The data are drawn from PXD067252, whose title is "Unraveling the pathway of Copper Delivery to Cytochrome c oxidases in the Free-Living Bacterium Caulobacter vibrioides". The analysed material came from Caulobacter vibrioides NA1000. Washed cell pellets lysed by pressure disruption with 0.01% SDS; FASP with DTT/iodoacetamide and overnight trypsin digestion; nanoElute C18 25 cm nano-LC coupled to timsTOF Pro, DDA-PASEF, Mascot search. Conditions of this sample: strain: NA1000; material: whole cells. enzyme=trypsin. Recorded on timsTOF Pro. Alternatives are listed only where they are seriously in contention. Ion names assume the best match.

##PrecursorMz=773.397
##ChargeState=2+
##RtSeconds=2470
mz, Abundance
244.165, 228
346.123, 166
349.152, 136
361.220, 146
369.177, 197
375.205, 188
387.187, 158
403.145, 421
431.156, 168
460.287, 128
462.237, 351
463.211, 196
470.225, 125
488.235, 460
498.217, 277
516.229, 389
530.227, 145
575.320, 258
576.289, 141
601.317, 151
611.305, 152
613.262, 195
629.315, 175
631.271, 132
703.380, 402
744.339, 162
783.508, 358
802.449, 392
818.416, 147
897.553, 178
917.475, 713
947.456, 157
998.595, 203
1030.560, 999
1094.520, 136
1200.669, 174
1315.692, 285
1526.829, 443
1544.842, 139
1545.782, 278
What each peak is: 244.165 [y(2)], 375.205 [y(3)], 462.237 [y(4)], 575.320 [y(5)], 703.380 [y(6)], 802.449 [y(7)], 917.475 [y(8)], 1030.560 [y(9)], 1200.669 [y(11)], 1315.692 [y(12)], 346.123 [b(3)], 403.145 [b(4)], 516.229 [b(5)], 629.315 [b(6)], 744.339 [b(7)], 498.217 [b(5)-H2O], 611.305 [b(6)-H2O], 488.235 [a(5)], 601.317 [a(6)], 1545.782 [prec]
Peptide call: TEDGLLDVQLSMPK, very high
Modifications: none | Formula: C66H112N16O24S | Explained intensity: 65% | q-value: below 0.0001 | Protein: Organic hydroperoxide resistance protein (CCNA_00963, A0A0H3C6V9) | Neutral mass: 1544.779 Da | Stretches of unproven order: T1-E2, P13-K14
Likely co-fragmented peptide: NAYTFEELLAC(cam)GR/2 at m/z 772.37, with 349.152 [b(3)], 463.211 [y(4)], 576.289 [y(5)], 818.416 [y(7)], 947.456 [y(8)]